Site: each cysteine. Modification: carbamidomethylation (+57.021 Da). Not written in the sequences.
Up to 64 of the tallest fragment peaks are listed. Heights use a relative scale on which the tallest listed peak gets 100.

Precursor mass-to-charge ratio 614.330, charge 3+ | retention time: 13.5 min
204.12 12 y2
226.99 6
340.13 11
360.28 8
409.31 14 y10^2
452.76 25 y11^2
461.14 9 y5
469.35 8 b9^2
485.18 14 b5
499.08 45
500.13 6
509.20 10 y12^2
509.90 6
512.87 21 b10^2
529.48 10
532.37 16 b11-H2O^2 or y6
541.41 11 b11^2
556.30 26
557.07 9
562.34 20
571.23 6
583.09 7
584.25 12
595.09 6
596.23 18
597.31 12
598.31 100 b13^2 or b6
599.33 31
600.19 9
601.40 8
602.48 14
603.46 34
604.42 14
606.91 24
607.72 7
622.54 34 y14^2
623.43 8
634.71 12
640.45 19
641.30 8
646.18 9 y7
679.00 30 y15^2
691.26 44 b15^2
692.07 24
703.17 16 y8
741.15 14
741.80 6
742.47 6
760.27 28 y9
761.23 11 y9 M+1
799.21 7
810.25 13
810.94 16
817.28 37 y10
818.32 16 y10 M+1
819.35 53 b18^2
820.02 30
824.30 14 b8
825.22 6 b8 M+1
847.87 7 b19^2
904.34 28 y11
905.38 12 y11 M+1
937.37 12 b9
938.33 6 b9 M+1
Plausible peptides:
1. VKDAALPELSGGGNATGVGK [99%]
Modifications: none
Molecular formula: C78H133N23O28
Matched intensity: 54%
Cleavages seen: 11 of 19
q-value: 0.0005
Observed mass: 1839.968 Da
Order not fixed by the main ion series: V1-A5, P7-E8, N14-A15, T16-V18

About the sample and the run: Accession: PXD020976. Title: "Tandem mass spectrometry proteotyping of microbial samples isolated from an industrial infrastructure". Cleavage enzyme: trypsin. Instrument = LTQ Orbitrap. Fragment masses are of low resolution, good to about 0.5 m/z.